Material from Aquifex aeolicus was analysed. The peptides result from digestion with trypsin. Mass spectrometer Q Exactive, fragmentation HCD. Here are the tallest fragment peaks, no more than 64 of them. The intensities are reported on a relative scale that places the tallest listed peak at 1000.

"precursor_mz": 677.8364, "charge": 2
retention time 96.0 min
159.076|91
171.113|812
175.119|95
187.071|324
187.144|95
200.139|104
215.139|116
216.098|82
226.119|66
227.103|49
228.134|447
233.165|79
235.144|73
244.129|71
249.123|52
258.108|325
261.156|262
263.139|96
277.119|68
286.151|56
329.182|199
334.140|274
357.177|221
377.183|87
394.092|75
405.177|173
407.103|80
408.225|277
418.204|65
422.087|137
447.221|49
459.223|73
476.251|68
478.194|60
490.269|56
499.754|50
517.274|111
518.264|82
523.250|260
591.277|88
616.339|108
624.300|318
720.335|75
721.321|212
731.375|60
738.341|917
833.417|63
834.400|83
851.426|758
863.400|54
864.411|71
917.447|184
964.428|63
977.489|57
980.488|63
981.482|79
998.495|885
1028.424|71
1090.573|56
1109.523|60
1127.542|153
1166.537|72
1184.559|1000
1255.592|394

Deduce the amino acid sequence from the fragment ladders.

Given a precursor m/z of 677.8364 and a charge of 2+, the neutral mass equals 1353.658 Da.

y ladder from the C-terminus, baseline water + proton = 19.018:
y2 261.156: +242.138 = tentatively E + L/I, or K + N, order unknown
y3 408.225: +147.069 = F
y4 523.250: +115.025 = D
y5 624.300: +101.050 = T
y6 738.341: +114.041 = N
y7 851.426: +113.085 = L/I
y8 998.495: +147.069 = F
y9 1127.542: +129.047 = E
y10 1184.559: +57.017 = G
y11 1255.592: +71.033 = A
The last y ion falls 99.07 short of MH+, which corresponds to V

b-ion series, N-terminus onward, starting at 1.007 (a proton):
b2 171.113: +170.106 = tentatively A + V, or G + L/I, order unknown
b3 228.134: +57.021 = G
b4 357.177: +129.043 = E
b ion 731.375: +374.198 = an open gap

That gives VAGEFLNTDF<gap 242.138>; these steps do not settle the rest. I and L are not distinguished.

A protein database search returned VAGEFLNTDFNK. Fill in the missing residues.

Gap 242.138 -> NK (242.138)
Whole peptide: calculated 1353.656 Da, measured 1353.658.

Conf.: very high
Ion assignments: {"261.156": "y2", "408.225": "y3", "523.250": "y4", "624.300": "y5", "738.341": "y6", "851.426": "y7", "998.495": "y8", "499.754": "y8++", "1127.542": "y9", "1184.559": "y10", "1255.592": "y11", "171.113": "b2", "228.134": "b3", "357.177": "b4", "731.375": "b7", "244.129": "y2-NH3", "720.335": "y6-H2O", "721.321": "y6-NH3", "833.417": "y7-H2O", "834.400": "y7-NH3", "980.488": "y8-H2O", "1109.523": "y9-H2O", "1166.537": "y10-H2O", "200.139": "a3", "329.182": "a4", "159.076": "internal GE-CO", "187.071": "internal GE", "216.098": "internal NT", "249.123": "internal EF-CO", "258.108": "internal AGE", "277.119": "internal EF", "334.140": "internal GEF", "405.177": "internal AGEF", "447.221": "internal GEFL", "476.251": "internal FLNT", "478.194": "internal NTDF"}